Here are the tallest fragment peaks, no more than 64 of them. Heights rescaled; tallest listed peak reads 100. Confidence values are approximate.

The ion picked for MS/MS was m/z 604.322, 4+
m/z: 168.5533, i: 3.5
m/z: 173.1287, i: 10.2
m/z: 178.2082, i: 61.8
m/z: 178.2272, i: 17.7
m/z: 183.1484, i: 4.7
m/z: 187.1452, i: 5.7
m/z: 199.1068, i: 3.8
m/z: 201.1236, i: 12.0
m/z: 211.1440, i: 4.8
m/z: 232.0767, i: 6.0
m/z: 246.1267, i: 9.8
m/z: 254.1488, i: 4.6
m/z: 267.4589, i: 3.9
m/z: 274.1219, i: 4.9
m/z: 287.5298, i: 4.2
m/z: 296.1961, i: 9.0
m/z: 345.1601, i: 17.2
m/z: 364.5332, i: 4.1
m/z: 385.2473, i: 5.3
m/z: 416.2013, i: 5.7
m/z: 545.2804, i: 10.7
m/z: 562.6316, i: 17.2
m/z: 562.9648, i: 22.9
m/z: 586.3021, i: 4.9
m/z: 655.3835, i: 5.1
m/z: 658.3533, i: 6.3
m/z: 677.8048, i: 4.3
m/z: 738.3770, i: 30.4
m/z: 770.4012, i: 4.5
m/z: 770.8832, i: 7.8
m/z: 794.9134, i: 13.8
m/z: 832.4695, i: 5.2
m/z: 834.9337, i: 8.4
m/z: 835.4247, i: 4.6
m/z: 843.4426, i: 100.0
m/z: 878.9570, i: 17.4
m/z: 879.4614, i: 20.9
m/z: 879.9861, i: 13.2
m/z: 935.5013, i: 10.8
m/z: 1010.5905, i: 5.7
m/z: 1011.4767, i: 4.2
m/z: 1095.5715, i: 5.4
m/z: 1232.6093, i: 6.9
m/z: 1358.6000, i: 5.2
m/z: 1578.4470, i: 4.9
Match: VTLAC(cam)LAPLSGVHFQLW(diox)RGEK
Est. probability: 35%
Labelled peaks: a2+ (173.1287); internal PL-CO (183.1484); b2+ (201.1236); internal PL (211.1440); internal AC(cam) (232.0767); internal C(cam)L-CO (246.1267); internal C(cam)L (274.1219); b3-H2O+ (296.1961); internal LAC(cam) (345.1601); b4+ (385.2473); b5+ (545.2804); y14+++ (562.6316); y14+++ iso1 (562.9648); y15+++ (586.3021); b6+ (658.3533); y12++ (738.3770); y13++ (794.9134); y14-NH3++ (834.9337); y14++ (843.4426); y15++ (878.9570); y15++ iso1 (879.4614); y16++ (935.5013); y8+ (1095.5715); y9+ (1232.6093)

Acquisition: Derived from Macaca mulatta. Protein cleavage by trypsin. Acquisition: HCD on Orbitrap Fusion Lumos.